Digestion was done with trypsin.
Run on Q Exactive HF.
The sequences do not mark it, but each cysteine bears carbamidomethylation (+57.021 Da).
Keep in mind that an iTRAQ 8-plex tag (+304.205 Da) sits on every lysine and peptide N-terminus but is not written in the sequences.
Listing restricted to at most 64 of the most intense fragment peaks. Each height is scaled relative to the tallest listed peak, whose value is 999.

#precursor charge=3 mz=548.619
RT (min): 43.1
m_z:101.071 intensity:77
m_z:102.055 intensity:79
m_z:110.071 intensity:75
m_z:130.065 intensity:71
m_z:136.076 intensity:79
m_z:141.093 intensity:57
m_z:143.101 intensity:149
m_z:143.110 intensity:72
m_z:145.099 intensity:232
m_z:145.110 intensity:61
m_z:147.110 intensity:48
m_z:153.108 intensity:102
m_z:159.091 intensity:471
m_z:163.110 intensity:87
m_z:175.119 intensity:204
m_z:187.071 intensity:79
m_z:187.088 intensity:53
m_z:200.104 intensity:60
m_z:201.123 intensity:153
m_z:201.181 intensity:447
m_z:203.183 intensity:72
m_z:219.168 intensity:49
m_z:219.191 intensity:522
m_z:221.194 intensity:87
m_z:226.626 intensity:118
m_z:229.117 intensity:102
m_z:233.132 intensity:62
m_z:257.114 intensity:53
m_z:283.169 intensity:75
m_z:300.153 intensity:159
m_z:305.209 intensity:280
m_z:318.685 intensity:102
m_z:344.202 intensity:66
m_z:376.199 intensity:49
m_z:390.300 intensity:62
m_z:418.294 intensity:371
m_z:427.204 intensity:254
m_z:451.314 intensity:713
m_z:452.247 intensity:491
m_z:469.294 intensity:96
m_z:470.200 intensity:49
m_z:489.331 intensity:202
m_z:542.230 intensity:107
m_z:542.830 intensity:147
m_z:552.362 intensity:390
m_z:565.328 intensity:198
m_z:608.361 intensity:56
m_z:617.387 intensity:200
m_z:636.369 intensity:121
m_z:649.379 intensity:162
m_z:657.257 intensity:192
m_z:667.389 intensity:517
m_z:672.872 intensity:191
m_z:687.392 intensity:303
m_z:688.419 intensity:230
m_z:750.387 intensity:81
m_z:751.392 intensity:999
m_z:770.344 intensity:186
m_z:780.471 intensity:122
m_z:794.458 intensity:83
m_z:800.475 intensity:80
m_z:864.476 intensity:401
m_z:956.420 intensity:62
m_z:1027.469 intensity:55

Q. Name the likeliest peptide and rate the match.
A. IAQAWLDDHDR, 0.99

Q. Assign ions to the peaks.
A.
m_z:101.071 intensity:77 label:Q immonium
m_z:102.055 intensity:79 label:?
m_z:110.071 intensity:75 label:H immonium
m_z:130.065 intensity:71 label:?
m_z:136.076 intensity:79 label:?
m_z:141.093 intensity:57 label:?
m_z:143.101 intensity:149 label:?
m_z:143.110 intensity:72 label:?
m_z:145.099 intensity:232 label:?
m_z:145.110 intensity:61 label:?
m_z:147.110 intensity:48 label:?
m_z:153.108 intensity:102 label:?
m_z:159.091 intensity:471 label:W immonium
m_z:163.110 intensity:87 label:?
m_z:175.119 intensity:204 label:y(1)+
m_z:187.071 intensity:79 label:?
m_z:187.088 intensity:53 label:?
m_z:200.104 intensity:60 label:?
m_z:201.123 intensity:153 label:?
m_z:201.181 intensity:447 label:?
m_z:203.183 intensity:72 label:?
m_z:219.168 intensity:49 label:?
m_z:219.191 intensity:522 label:?
m_z:221.194 intensity:87 label:?
m_z:226.626 intensity:118 label:?
m_z:229.117 intensity:102 label:?
m_z:233.132 intensity:62 label:?
m_z:257.114 intensity:53 label:?
m_z:283.169 intensity:75 label:?
m_z:300.153 intensity:159 label:?
m_z:305.209 intensity:280 label:?
m_z:318.685 intensity:102 label:?
m_z:344.202 intensity:66 label:?
m_z:376.199 intensity:49 label:?
m_z:390.300 intensity:62 label:a(1)+
m_z:418.294 intensity:371 label:b(1)+
m_z:427.204 intensity:254 label:y(3)+
m_z:451.314 intensity:713 label:?
m_z:452.247 intensity:491 label:?
m_z:469.294 intensity:96 label:?
m_z:470.200 intensity:49 label:y(7)-NH3++
m_z:489.331 intensity:202 label:b(2)+
m_z:542.230 intensity:107 label:y(4)+
m_z:542.830 intensity:147 label:?
m_z:552.362 intensity:390 label:?
m_z:565.328 intensity:198 label:?
m_z:608.361 intensity:56 label:?
m_z:617.387 intensity:200 label:b(3)+
m_z:636.369 intensity:121 label:?
m_z:649.379 intensity:162 label:?
m_z:657.257 intensity:192 label:y(5)+
m_z:667.389 intensity:517 label:?
m_z:672.872 intensity:191 label:?
m_z:687.392 intensity:303 label:?
m_z:688.419 intensity:230 label:b(4)+
m_z:750.387 intensity:81 label:?
m_z:751.392 intensity:999 label:?
m_z:770.344 intensity:186 label:y(6)+
m_z:780.471 intensity:122 label:?
m_z:794.458 intensity:83 label:?
m_z:800.475 intensity:80 label:?
m_z:864.476 intensity:401 label:?
m_z:956.420 intensity:62 label:y(7)+
m_z:1027.469 intensity:55 label:y(8)+
Another precursor seems to contribute: M[Oxidation]LADIIDTK/3 at m/z 548.65, with y(1)+ 451.314, y(2)+ 552.362, b(2)+ 565.328, b(3)+ 636.369, y(3)+ 667.389, b(4)+ 751.392, y(4)+ 780.471, b(5)+ 864.476